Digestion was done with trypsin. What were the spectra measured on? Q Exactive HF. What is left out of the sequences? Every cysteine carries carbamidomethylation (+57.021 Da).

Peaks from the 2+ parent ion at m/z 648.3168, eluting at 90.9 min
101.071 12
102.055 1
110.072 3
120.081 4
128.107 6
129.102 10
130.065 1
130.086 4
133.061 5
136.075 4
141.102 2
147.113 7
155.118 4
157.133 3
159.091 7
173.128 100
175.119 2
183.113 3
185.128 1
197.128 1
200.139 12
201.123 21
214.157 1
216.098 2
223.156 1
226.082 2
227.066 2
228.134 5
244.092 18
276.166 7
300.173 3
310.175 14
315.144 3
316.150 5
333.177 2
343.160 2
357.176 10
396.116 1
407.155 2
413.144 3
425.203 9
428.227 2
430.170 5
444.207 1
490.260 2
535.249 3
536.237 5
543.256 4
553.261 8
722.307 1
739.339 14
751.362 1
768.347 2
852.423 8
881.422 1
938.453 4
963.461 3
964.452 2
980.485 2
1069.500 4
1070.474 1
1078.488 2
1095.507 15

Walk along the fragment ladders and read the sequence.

In neutral form, the 2+ precursor at m/z 648.3168 has a mass of 1294.619 Da.

Start at 19.018 (water plus a proton) and follow the y series from the C-terminus:
y1 147.113: +128.095 = K
y2 310.175: +163.062 = Y
y3 425.203: +115.028 = D
y4 553.261: +128.058 = Q
y5 739.339: +186.078 = W
y6 852.423: +113.084 = L/I
y7 980.485: +128.062 = Q
y8 1095.507: +115.022 = D
Difference between MH+ and the last y ion: 200.12 = a gap consistent with L/I + S, or T + V

b ladder from the N-terminus, baseline proton = 1.007:
b2 201.123: +200.116 = a gap consistent with L/I + S, or T + V
b3 316.150: +115.027 = D
b4 444.207: +128.057 = Q

Partial sequence: [200.116]DQLWQDYK. L = Leu or Ile.

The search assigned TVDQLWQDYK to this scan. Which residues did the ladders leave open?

200.116 Da is TV, whose residues add up to 200.116.
The peptide's calculated mass is 1294.619 Da.

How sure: confident
Fragment matches:
  101.071 imm Q
  129.102 y1-18
  130.086 y1-17
  136.075 imm Y
  147.113 y1
  159.091 imm W
  173.128 a2
  183.113 b2-18
  201.123 b2
  216.098 DQ-28 internal
  244.092 DQ internal
  310.175 y2
  315.144 WQ internal
  316.150 b3
  343.160 VDQ internal
  357.176 DQL internal
  407.155 QDY internal
  425.203 y3
  428.227 QLW internal
  430.170 WQD internal
  444.207 b4
  535.249 y4-18
  536.237 y4-17
  543.256 DQLW internal
  553.261 y4
  722.307 y5-17
  739.339 y5
  852.423 y6
  963.461 y7-17
  980.485 y7
  1078.488 y8-17
  1095.507 y8